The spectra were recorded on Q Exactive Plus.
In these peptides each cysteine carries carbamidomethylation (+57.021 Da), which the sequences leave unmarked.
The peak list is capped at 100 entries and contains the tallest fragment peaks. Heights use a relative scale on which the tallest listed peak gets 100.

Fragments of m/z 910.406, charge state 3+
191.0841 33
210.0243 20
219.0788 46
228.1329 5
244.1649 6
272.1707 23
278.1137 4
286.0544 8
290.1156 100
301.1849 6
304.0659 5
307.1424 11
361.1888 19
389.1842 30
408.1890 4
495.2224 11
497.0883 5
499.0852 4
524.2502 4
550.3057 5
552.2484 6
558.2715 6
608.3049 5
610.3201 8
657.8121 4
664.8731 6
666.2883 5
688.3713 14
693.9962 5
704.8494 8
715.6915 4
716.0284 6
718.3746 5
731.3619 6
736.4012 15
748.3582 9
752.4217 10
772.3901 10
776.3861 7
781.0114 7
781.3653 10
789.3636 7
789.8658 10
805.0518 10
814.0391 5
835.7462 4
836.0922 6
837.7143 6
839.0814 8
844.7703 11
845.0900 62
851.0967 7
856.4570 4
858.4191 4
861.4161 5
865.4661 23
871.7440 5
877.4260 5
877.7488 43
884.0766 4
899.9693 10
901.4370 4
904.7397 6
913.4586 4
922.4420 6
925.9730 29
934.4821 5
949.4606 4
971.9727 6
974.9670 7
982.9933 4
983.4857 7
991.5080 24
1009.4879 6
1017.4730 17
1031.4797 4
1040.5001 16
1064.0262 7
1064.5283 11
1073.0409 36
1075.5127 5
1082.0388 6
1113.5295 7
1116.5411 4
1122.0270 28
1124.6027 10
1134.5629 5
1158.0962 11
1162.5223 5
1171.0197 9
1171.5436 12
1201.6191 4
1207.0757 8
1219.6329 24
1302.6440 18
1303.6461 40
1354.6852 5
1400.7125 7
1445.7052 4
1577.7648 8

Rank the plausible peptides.
SMAVYNS(+79.97)S(+79.97)PEKRPLGTDKISTCK
Reliability: 99%
Could also be: none

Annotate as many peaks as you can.
mz,ion
290.1156,b3
219.0788,b2
877.7488,p-H3PO4+++
191.0841,a2
389.1842,b4
1122.0270,y19-H3PO4++
1219.6329,y11
865.4661,y15++
361.1888,a4
1040.5001,y18-H3PO4++
736.4012,y6
688.3713,y12++
495.2224,y4
307.1424,y2
752.4217,y13++
899.9693,y16-H3PO4++
1171.0197,y19++
610.3201,y11++
1207.0757,y21-H3PO4++
983.4857,y17-H3PO4++
904.7397,p-NH3+++
837.7143,y21+++
1009.4879,y9
552.2484,b5
608.3049,y5
666.2883,b6
814.0391,y20+++
856.4570,y15-H2O++
408.1890,y3
524.2502,a5
1201.6191,y11-H2O
278.1137,YN internal